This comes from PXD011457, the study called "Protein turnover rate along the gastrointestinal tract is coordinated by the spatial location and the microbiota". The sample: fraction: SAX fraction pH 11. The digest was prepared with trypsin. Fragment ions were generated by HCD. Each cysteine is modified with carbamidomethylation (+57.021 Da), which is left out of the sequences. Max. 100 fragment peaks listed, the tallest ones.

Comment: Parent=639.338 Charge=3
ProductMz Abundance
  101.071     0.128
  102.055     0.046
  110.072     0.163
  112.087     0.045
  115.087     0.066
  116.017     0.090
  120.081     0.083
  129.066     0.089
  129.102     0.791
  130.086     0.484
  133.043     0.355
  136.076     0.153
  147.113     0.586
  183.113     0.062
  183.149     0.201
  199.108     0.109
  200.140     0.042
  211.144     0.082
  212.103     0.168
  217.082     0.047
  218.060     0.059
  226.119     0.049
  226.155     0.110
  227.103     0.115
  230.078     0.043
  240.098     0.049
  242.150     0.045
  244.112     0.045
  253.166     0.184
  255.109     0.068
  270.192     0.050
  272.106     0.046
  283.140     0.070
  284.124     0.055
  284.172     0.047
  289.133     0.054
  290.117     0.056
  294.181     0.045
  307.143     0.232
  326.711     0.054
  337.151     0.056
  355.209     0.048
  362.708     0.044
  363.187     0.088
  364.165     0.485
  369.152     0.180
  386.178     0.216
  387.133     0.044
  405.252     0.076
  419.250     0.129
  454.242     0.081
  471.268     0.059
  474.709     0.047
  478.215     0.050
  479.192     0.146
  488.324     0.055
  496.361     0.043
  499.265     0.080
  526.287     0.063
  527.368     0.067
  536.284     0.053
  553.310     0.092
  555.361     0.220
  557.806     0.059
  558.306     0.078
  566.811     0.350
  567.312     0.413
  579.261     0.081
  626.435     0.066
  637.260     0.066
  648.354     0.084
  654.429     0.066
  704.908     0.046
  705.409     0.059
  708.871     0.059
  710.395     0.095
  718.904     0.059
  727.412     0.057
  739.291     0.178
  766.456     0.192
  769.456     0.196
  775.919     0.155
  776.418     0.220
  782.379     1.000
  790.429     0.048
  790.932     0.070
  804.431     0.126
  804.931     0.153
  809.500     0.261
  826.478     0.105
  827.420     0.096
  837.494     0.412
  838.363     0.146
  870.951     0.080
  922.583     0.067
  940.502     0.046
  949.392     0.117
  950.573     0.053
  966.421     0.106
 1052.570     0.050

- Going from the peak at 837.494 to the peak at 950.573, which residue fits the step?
  Between the peaks lies a gap of 113.079, matching leucine or isoleucine (L/I), for which the residue mass is 113.084.

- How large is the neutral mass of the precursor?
  From (m/z − 1.00728) × 3 we get 1914.992 Da.

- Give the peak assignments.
  - 147.113: y_1 +K
- 363.187: y_3 +SE
- 478.215: y_4 +D
- 579.261: y_5 +T
- 739.291: y_6 +C
- 838.363: y_7 +V
- 966.421: y_8 +Q
- 555.361: b_5
- 326.711: b_6 2+ +P
- 766.456: b_7 +N
- 837.494: b_8 +A
- 419.250: b_8 2+
- 950.573: b_9 +I
- 129.102: y_1-H2O
- 130.086: y_1-NH3
- 949.392: y_8-NH3
- 474.709: y_8-H2O 2+
- 527.368: a_5
- 809.500: a_8
- 922.583: a_9
- 283.140: internal PNA
- 101.071: Q immonium
- 102.055: E immonium
- 112.087: R-NH3 immonium
- 133.043: C(cam) immonium

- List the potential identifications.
  TARLIPNAIQVCTDSEK
How sure: 0.99
Also possible: none in contention

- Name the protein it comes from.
  Protein Aster-B (Gramd1b, Q80TI0), residues 164 to 180.

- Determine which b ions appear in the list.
  b5, b6, b7, b8 and b9.

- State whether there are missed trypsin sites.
  Missed cleavage count: 1; located after R3.

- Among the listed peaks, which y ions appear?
  y1, y3, y4, y5, y6, y7 and y8.